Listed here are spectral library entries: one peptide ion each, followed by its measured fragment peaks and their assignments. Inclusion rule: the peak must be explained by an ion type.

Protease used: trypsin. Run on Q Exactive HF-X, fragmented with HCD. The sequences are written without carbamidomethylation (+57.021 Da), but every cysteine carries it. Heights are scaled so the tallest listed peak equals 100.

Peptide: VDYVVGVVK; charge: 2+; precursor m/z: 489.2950
129.104	100	y1-H2O+
130.088	26	y1-NH3+
136.078	92	immonium Y
147.115	64	y1+
187.111	46	a2+
215.106	48	b2+
246.185	22	y2+
256.169	21	internal VVG
355.239	13	internal VVGV
378.171	27	b3+
402.277	33	y4+
419.237	12	internal YVVG
501.347	73	y5+
600.417	36	y6+
763.482	58	y7+
878.510	49	y8+
Confidence: firm, 99%

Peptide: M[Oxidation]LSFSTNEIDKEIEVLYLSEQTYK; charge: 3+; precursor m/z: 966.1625
120.083	12	immonium F
129.104	11	y1-H2O+
136.077	8	immonium Y
147.114	8	y1+
233.135	74	a2+
261.131	58	b2+
284.164	100	b3-CH4SO+
310.180	10	y2+
330.151	9	b3-H2O+
348.162	18	b3+
411.230	11	y3+
431.237	17	b4-CH4SO+
477.223	8	b4-H2O+
539.291	12	y4+
668.337	15	y5+
706.338	21	b12++
755.367	56	y6+
827.398	22	b14++
868.451	51	y7+
876.937	15	b15++
1031.519	76	y8+
1144.602	37	y9+
1201.603	8	y20++
1243.680	18	y10+
1275.139	9	y21++
1318.678	17	y22++
1372.715	21	y11+
Confidence: firm, 99%

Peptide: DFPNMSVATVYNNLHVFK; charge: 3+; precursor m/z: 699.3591
110.073	6	immonium H
120.083	20	immonium F
129.104	7	y1-H2O+
130.088	4	y1-NH3+
136.078	44	immonium Y
147.115	10	y1+
184.111	5	internal PN-CO
212.106	38	internal PN
217.137	11	internal FP-CO
235.111	100	a2+
245.132	13	internal FP
246.095	4	internal NM
263.107	11	b2+
294.186	15	y2+
343.148	14	internal PNM
393.255	8	y3+
430.182	9	internal PNMS
517.782	7	y8++
529.250	5	internal PNMSV
530.318	13	y4+
600.288	7	internal PNMSVA
611.992	9	y16+++
643.408	5	y5+
653.363	5	y11++
757.450	6	y6+
871.491	16	y7+
917.480	7	y16++
1017.528	4	y8-NH3+
1034.556	28	y8+
1133.629	10	y9+
1234.674	11	y10+
1305.712	13	y11+
Confidence: firm, 99%

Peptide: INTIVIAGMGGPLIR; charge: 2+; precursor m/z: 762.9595
175.122	26	y1+
187.147	12	internal TI-CO
198.090	6	internal NT-H2O
199.183	34	internal LI-CO
213.163	6	internal IV
215.142	12	internal TI
216.101	16	internal NT
227.179	21	internal LI
228.138	37	b2+
311.176	57	b3-H2O+
314.212	11	internal TIV
329.187	74	b3+
414.278	9	a4+
424.262	25	b4-H2O+
428.256	26	internal NTIV
442.273	18	b4+
498.346	8	y4+
523.333	19	b5-H2O+
541.345	17	b5+
555.373	15	y5+
595.361	7	y6-NH3+
612.390	37	y6+
743.436	18	y7+
800.456	100	y8+
871.494	91	y9+
984.579	94	y10+
1083.650	80	y11+
1196.739	14	y12+
1297.791	13	y13+
Confidence: firm, 99%